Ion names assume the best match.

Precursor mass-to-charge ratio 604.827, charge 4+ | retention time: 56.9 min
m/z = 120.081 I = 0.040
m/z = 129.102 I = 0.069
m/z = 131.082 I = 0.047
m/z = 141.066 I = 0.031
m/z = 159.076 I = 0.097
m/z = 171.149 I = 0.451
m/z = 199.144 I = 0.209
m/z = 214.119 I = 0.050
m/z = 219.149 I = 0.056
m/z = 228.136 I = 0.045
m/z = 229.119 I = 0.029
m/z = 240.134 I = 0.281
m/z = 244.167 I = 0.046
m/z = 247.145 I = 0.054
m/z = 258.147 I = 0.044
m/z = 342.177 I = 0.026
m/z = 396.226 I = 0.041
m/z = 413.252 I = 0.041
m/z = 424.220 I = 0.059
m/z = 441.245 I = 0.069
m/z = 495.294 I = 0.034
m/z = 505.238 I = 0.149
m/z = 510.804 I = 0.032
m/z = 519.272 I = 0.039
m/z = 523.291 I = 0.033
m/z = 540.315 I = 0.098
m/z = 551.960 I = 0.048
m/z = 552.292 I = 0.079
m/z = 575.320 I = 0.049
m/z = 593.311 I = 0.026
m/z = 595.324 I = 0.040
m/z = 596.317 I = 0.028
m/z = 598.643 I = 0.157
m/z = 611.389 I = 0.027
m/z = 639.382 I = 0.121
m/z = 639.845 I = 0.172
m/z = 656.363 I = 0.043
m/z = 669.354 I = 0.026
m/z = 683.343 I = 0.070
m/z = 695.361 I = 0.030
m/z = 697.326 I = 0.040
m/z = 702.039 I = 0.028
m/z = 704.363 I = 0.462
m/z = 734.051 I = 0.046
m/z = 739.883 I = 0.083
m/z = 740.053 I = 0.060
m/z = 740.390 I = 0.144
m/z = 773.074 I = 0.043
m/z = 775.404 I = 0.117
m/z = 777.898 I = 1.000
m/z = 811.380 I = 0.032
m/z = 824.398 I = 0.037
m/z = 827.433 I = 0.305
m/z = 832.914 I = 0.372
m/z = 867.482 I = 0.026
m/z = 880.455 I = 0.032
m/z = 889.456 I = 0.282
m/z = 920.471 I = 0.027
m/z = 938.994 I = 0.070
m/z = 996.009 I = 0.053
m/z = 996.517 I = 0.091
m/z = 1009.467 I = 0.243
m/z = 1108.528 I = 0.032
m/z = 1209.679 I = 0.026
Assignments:
- 244.167: y2 +PK
- 697.326: y6
- 811.380: y7 +N
- 1009.467: y9 +PT
- 505.238: y9++
- 1108.528: y10 +V
- 683.343: y12++ +EK
- 739.883: y13++ +L
- 775.404: y14++ +A
- 832.914: y15++ +D
- 889.456: y16++ +L
- 593.311: y16+++
- 938.994: y17++ +V
- 996.009: y18++ +N
- 702.039: y19+++ +L
- 740.053: y21+++ +GG
- 773.074: y22+++ +V
- 199.144: b2 +VV
- 540.315: b6
- 639.382: b7 +V
- 867.482: b9 +LD
- 129.102: y1-H2O
- 824.398: y15-NH3++
- 880.455: y16-H2O++
- 523.291: b6-NH3
- 171.149: a2
- 611.389: a7
- 214.119: NV internal
- 228.136: LN internal
- 229.119: LD internal
- 240.134: EK-H2O internal
- 258.147: EK internal
- 342.177: GGLN internal
- 740.390: y21+++ isotope
- 996.517: y18++ isotope
Rank 1: VVGGLNVLDALEKVPTNSNDHPK
Probability: 99%
Mods: none
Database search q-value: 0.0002
Protein match: Peptidyl-prolyl cis-trans isomerase cyp8 (cyp8, Q09928)
Residues whose order the peaks leave open: E12-K13, P15-T16, S18-H21, P22-K23

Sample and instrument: The sample was taken from Schizosaccharomyces pombe. Experimental condition: strain: h- cwf28-TAP::KanMX4; genotype: Cwf28 C-terminally TAP-tagged; material: tandem affinity purification eluate from cells; treatment: bait: Cwf28-TAP; medium: YE + 5S, 32 °C; extract: tandem affinity purification, tryptic digest. Digestion of the proteins employed trypsin. Instrument used: LTQ Orbitrap Elite. Fragmentation used: HCD.